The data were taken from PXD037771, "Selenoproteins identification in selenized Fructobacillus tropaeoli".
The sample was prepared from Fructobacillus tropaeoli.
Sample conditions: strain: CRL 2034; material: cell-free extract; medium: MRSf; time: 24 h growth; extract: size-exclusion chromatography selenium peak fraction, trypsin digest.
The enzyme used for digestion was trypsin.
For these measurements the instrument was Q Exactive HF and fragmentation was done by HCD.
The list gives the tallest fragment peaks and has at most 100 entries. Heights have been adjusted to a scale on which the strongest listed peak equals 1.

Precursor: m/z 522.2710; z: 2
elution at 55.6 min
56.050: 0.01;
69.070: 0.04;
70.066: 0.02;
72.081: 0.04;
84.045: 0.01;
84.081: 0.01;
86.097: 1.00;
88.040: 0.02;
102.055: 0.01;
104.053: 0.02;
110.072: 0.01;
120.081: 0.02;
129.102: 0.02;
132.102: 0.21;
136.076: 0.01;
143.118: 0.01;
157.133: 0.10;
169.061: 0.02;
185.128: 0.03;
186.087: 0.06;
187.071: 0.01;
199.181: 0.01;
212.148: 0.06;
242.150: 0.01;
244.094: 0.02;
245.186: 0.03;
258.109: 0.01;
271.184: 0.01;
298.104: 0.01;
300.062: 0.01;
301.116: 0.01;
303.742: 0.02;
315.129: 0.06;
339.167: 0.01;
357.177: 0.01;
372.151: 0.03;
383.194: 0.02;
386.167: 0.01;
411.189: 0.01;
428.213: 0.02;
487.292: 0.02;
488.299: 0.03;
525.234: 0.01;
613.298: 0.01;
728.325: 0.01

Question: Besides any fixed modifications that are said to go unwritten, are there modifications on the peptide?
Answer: No modifications to list.

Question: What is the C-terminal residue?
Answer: Leucine or isoleucine, written L/I.

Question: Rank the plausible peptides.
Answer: ANEINADAIL (near certain, 99%)

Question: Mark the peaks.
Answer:
84.045: imm E-18
86.097: imm L/I
88.040: imm D
102.055: imm E
132.102: y1
157.133: int(AI-28)
169.061: b2-17
185.128: int(AI)
186.087: b2
187.071: int(AD)
244.094: int(NE)
245.186: y2
258.109: int(ADA)
298.104: b3-17
301.116: int(NAD)
315.129: b3
339.167: int(NEI-18)
357.177: int(NEI)
372.151: int(NADA)
411.189: b4-17
428.213: b4
525.234: b5-17
613.298: b6
728.325: b7

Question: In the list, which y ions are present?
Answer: y1 and y2.

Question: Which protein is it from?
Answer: Uridylate kinase (pyrH, A0A3F3GXV0), residues 150 to 159.